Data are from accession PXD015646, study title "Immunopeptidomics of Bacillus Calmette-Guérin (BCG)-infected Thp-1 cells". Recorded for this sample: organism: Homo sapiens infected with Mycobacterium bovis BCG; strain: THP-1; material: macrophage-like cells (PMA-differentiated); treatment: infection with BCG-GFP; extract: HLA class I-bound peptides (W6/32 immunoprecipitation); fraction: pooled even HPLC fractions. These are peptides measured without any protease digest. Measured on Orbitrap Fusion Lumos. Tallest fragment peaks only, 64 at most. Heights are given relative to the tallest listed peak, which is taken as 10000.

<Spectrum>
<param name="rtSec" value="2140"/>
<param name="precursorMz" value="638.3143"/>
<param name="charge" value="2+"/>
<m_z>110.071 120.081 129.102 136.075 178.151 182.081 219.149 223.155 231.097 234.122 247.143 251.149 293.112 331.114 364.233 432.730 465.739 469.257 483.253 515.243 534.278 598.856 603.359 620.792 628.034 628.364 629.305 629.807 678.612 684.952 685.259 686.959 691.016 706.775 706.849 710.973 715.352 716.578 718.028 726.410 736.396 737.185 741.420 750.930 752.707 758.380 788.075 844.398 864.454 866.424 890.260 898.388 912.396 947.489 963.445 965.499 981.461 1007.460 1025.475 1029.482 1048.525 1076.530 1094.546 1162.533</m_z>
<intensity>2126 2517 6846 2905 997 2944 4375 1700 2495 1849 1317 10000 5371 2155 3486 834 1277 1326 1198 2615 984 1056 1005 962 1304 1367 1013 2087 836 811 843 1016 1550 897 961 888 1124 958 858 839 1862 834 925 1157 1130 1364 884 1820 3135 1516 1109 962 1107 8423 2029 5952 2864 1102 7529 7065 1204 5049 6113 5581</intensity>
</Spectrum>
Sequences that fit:
1) LHLKEDQTEY	99%
Chemical formula: C56H86N14O20
Mass error: -0.2 ppm
Matched intensity: 54%
Bonds covered: 7 of 9
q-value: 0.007
Peak identities:
m/z 182.08: y1 +Y
m/z 912.40: y7
m/z 1025.48: y8 +L
m/z 1162.53: y9 +H
m/z 251.15: b2 +LH
m/z 364.23: b3 +L
m/z 736.40: b6 +KED
m/z 864.45: b7 +Q
m/z 432.73: b7²⁺
m/z 965.50: b8 +T
m/z 483.25: b8²⁺
m/z 1094.55: b9 +E
m/z 293.11: y2-H2O
m/z 1007.46: y8-H2O
m/z 603.36: b5-H2O
m/z 947.49: b8-H2O
m/z 1076.53: b9-H2O
m/z 223.16: a2
m/z 629.31: parent-H2O²⁺
m/z 231.10: internal TE
m/z 110.07: imm H
m/z 136.08: imm Y